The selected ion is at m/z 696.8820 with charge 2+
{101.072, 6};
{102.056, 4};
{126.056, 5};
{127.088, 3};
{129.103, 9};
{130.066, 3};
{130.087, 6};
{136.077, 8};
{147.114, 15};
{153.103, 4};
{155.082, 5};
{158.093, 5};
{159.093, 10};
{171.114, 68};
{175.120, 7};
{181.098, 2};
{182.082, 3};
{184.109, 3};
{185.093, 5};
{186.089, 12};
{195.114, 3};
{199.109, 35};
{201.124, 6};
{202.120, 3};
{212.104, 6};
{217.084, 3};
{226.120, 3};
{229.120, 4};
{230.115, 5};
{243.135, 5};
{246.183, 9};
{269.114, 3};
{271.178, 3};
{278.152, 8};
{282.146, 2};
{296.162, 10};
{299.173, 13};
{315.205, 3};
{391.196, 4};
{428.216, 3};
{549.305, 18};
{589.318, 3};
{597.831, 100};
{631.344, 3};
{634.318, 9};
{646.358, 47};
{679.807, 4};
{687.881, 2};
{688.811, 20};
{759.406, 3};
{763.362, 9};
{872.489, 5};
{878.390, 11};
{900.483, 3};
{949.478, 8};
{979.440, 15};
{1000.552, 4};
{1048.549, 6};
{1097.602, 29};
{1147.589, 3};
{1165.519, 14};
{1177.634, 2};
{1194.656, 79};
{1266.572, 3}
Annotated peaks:
y10(2+): 597.83
y10: 1194.66
a2: 171.11
y11(2+): 646.36
b2: 199.11
y9: 1097.60
y9(2+): 549.31
y1: 147.11
b3: 296.16
y2: 246.18
y1-H2O: 129.10
b3-H2O: 278.15
y1-NH3: 130.09
immonium Q: 101.07
y7: 872.49
y8: 1000.55
int PQ: 226.12
y6: 759.41
int PP: 195.11
y10-NH3(2+): 589.32
b10: 1147.59
y5: 631.34
b2-H2O: 181.10
prec-H2O(2+): 687.88
y10-NH3: 1177.63
Ranked matches:
* TPPPQLQQ[Deamidated]QQVK [0.35]
* TPPPQLQQQQ[Deamidated]VK [0.35]
* TPPPQLQQQ[Deamidated]QVK [0.25]
Localization is not certain.
Neutral mass: 1391.749 Da

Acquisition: Derived from Homo sapiens. Recorded for this sample: material: saliva; clinical group: healthy; fraction: 7. Precursor fragmentation: HCD.